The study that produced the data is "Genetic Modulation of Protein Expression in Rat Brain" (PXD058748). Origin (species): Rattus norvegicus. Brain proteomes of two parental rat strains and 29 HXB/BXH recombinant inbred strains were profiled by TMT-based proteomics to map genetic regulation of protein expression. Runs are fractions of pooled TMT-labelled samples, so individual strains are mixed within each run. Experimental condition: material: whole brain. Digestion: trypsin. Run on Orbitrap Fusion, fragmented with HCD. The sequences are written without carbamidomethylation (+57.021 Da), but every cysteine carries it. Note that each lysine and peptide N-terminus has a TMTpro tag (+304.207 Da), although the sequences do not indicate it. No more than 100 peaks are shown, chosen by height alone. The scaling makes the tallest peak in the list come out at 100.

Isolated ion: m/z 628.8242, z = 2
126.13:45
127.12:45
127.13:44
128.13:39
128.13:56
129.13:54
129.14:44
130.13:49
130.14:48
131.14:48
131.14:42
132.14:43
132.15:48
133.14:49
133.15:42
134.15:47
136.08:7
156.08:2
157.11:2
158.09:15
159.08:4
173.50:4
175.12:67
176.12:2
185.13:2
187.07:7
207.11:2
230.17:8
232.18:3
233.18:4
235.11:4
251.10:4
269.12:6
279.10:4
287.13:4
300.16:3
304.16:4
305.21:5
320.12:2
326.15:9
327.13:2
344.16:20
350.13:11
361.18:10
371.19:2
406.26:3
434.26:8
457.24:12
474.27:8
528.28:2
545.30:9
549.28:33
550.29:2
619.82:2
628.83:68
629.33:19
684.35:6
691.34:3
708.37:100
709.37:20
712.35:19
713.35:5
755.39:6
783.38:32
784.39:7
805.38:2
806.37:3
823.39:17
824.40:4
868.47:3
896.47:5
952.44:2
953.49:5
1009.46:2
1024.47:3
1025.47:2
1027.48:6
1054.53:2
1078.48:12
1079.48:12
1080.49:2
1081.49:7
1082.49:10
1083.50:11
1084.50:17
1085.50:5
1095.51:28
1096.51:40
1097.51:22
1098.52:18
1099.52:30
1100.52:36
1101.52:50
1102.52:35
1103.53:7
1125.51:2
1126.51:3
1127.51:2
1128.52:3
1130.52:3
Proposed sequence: EDYALGER, 0.99
Molecular formula: C48[13C]7H86N12[15N]2O19 | Backbone bonds with an ion: 7 of 7 | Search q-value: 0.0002 | Species: Rattus norvegicus | Observed mass: 1255.634 Da | Order taken from the database: none
Matched peaks:
reporter ion: 126.13
reporter ion: 127.12
reporter ion: 127.13
reporter ion: 128.13
reporter ion: 128.13
reporter ion: 129.13
reporter ion: 129.14
reporter ion: 130.13
reporter ion: 130.14
reporter ion: 131.14
reporter ion: 131.14
reporter ion: 132.14
reporter ion: 132.15
reporter ion: 133.14
reporter ion: 133.15
reporter ion: 134.15
Y immonium: 136.08
y1-H2O: 157.11
y1-NH3: 158.09
int(GE-CO): 159.08
y1: 175.12
y1 isotope: 176.12
int(AL): 185.13
int(GE): 187.07
int(YA-CO): 207.11
int(YA): 235.11
int(DY-CO): 251.10
int(DY): 279.10
y2-NH3: 287.13
int(LGE): 300.16
y2: 304.16
intact tag: 305.21
y3-NH3: 344.16
int(DYA): 350.13
y3: 361.18
int(ALGE): 371.19
a1: 406.26
b1: 434.26
y4-NH3: 457.24
y4: 474.27
y5-NH3: 528.28
y5: 545.30
b2: 549.28
b2 isotope: 550.29
precursor-H2O++: 619.82
precursor++: 628.83
precursor++ isotope: 629.33
a3: 684.35
y6-NH3: 691.34
y6: 708.37
y6 isotope: 709.37
b3: 712.35
b3 isotope: 713.35
a4: 755.39
b4: 783.38
b4 isotope: 784.39
y7-H2O: 805.38
y7-NH3: 806.37
y7: 823.39
y7 isotope: 824.40
a5: 868.47
b5: 896.47
b6: 953.49